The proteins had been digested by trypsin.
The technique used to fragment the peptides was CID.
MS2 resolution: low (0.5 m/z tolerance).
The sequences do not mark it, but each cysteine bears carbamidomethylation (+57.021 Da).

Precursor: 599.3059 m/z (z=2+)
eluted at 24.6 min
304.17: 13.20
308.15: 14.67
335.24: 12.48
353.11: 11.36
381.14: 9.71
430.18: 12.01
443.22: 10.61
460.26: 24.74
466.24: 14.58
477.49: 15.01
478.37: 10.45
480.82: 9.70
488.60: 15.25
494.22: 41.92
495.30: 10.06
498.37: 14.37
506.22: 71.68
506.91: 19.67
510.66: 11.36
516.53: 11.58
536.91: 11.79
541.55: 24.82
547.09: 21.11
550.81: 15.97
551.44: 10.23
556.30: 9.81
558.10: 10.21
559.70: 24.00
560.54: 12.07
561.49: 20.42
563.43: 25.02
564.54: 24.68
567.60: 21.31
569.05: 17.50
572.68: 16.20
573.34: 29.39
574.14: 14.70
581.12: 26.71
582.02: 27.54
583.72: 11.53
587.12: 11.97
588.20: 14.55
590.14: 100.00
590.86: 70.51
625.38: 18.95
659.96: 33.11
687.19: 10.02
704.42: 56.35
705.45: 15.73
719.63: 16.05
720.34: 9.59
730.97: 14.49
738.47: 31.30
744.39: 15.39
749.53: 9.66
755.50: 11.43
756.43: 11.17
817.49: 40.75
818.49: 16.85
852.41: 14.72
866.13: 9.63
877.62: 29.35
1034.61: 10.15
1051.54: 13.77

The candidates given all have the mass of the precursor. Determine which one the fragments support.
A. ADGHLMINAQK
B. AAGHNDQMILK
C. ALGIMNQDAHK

A

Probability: 99%
Identified fragments: 460.26 y4 | 573.34 y5 | 704.42 y6 | 817.49 y7 | 506.22 y9(2+) | 381.14 b4 | 494.22 b5 | 625.38 b6 | 738.47 b7 | 852.41 b8 | 1051.54 b10 | 443.22 y4-17 | 556.30 y5-17 | 720.34 b7-18 | 590.14 precursor-18(2+) | 495.30 b5 isotope | 574.14 y5 isotope | 705.45 y6 isotope | 818.49 y7 isotope